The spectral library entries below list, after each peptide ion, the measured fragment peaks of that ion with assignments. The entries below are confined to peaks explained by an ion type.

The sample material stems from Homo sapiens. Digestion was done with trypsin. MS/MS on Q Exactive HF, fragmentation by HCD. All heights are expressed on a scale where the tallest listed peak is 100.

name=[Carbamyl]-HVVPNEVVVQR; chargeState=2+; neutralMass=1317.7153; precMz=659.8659
Mz:153.077, abundance:13, assignment:a1
Mz:175.120, abundance:7, assignment:y1
Mz:181.072, abundance:34, assignment:b1
Mz:212.103, abundance:3, assignment:int. PN
Mz:252.146, abundance:5, assignment:a2
Mz:280.141, abundance:55, assignment:b2
Mz:286.149, abundance:1, assignment:y2-NH3
Mz:341.146, abundance:4, assignment:int. PNE
Mz:351.215, abundance:3, assignment:a3
Mz:379.209, abundance:7, assignment:b3
Mz:402.246, abundance:2, assignment:y3
Mz:440.216, abundance:5, assignment:int. VPNE
Mz:501.318, abundance:2, assignment:y4
Mz:511.290, abundance:1, assignment:y9-H2O++
Mz:539.282, abundance:4, assignment:int. PNEVV
Mz:600.382, abundance:5, assignment:y5
Mz:638.354, abundance:4, assignment:int. PNEVVV
Mz:729.431, abundance:2, assignment:y6
Mz:826.443, abundance:1, assignment:y7-NH3
Mz:843.468, abundance:3, assignment:y7
Mz:923.497, abundance:4, assignment:y8-NH3
Mz:940.523, abundance:100, assignment:y8
Mz:1022.561, abundance:1, assignment:y9-NH3
Mz:1039.592, abundance:29, assignment:y9
Mz:1138.661, abundance:13, assignment:y10
END
Estimated confidence: very likely